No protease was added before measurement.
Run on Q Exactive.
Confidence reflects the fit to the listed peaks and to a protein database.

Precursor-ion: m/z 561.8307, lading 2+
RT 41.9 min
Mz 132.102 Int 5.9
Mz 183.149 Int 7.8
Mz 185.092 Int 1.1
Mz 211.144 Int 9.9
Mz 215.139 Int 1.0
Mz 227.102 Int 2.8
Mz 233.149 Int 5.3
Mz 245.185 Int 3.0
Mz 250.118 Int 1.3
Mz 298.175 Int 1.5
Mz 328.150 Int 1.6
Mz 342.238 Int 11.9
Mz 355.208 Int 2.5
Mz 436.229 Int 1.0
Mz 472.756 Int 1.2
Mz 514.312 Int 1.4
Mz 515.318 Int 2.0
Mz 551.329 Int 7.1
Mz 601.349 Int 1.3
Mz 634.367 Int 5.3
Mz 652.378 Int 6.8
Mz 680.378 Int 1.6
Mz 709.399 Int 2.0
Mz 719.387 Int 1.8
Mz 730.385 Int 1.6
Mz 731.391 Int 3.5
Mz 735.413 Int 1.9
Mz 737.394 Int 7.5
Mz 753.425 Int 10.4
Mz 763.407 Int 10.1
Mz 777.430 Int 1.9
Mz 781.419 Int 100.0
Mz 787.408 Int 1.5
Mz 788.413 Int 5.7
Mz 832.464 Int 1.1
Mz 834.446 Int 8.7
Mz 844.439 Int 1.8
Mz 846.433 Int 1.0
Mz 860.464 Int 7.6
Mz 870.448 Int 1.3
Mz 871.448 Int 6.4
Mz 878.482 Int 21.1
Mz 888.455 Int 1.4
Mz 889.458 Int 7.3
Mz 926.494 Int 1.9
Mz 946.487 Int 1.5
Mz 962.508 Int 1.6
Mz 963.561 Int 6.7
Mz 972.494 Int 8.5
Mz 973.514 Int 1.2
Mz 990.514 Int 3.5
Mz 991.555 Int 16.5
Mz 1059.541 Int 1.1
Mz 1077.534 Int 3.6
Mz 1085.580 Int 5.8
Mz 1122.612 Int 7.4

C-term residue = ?
Leucine or isoleucine, written L/I.

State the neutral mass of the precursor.
1121.647 Da [(m/z − 1.00728) × 2].

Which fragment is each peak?
y1	132.102
y2	245.185
y3	342.238
b3	355.208
b5	551.329
b6	652.378
b7	781.419
b9	991.555
b6-H2O	634.367
b7-H2O	763.407
b8-H2O	860.464
a7	753.425
a9	963.561
internal PL-CO	183.149
internal PL	211.144
internal EP	227.102
internal PVT	298.175
internal TEP	328.150

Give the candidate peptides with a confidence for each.
#1 TPRPVTEPLL 99%
Probable second peptide in the scan: RPFISEGTTL, 2+, precursor 560.81. Ions: y2 233.149, b4 514.312, b5 601.349, b6 730.385, b7 787.408, b8 888.455